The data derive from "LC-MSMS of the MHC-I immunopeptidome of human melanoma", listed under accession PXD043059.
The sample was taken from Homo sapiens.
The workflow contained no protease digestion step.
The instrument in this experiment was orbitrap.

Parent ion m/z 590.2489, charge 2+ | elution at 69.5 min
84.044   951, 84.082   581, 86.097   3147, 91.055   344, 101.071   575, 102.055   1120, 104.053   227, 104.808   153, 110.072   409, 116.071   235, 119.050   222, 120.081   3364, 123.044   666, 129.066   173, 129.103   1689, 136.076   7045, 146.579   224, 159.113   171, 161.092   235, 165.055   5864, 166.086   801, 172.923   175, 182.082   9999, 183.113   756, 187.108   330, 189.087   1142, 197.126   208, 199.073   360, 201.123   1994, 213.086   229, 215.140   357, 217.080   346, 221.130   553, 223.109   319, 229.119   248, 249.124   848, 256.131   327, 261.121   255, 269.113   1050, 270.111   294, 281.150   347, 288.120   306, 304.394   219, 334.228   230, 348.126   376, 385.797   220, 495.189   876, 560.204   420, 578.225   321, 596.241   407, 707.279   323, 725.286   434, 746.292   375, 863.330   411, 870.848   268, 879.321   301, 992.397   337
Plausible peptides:
1) FTMDTESSVY, probability 0.99
Mods: none
Formula: C51H74N10O20S
Error: +2.6 ppm
Bonds covered: 6 of 9
From protein: SWI/SNF-related matrix-associated actin-dependent regulator of chromatin subfamily A member 5 (SMARCA5, O60264)
Position in protein: 703-712
Assignments: 182.082: y1, 281.150: y2, 249.124: b2, 495.189: b4, 596.241: b5, 725.286: b6, 578.225: b5-H2O, 707.279: b6-H2O, 221.130: a2, 159.113: int(SV-CO), 187.108: int(SV), 189.087: int(DT-CO), 199.073: int(DT-H2O), 217.080: int(DT), 348.126: int(TMD), 84.044: E-H2O immonium, 102.055: E immonium, 104.053: M immonium, 120.081: F immonium, 136.076: Y immonium